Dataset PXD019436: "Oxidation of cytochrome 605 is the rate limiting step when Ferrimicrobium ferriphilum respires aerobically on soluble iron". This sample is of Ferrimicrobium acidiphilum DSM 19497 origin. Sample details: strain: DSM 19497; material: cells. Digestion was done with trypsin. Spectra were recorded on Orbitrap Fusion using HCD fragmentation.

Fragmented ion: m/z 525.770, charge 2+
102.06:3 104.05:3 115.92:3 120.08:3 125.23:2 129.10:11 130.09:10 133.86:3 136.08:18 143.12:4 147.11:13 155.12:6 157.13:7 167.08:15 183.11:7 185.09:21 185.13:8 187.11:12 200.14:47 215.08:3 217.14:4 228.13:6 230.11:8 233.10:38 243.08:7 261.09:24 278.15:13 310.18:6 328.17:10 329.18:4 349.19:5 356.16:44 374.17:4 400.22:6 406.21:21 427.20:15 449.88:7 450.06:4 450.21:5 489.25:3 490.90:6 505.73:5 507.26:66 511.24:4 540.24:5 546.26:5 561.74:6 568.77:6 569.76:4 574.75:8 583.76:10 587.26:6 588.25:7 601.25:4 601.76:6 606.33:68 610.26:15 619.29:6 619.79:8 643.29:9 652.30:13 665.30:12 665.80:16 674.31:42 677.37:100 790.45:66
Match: EMLAVTGAMK
Confidence: 99%
Mods: none
Molecular formula: C44H79N11O14S2
Theoretical neutral mass: 1049.5249 Da
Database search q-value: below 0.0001
From protein: Dihydroxy-acid dehydratase (ilvD, A0A0D8FWM1)
Residues whose order the peaks leave open: E1-M2
Annotated peaks: 102.06 (a(1)), 104.05 (immonium M), 129.10 (y(1)-H2O), 130.09 (y(1)-NH3), 147.11 (y(1)), 157.13 (internal LA-CO), 185.13 (internal LA), 230.11 (internal TGA), 233.10 (a(2)), 243.08 (b(2)-H2O), 261.09 (b(2)), 278.15 (y(2)), 329.18 (internal AVTG), 349.19 (y(3)), 356.16 (b(3)-H2O), 374.17 (b(3)), 406.21 (y(4)), 427.20 (b(4)-H2O), 489.25 (y(5)-H2O), 507.26 (y(5)), 606.33 (y(6)), 677.37 (y(7)), 790.45 (y(8))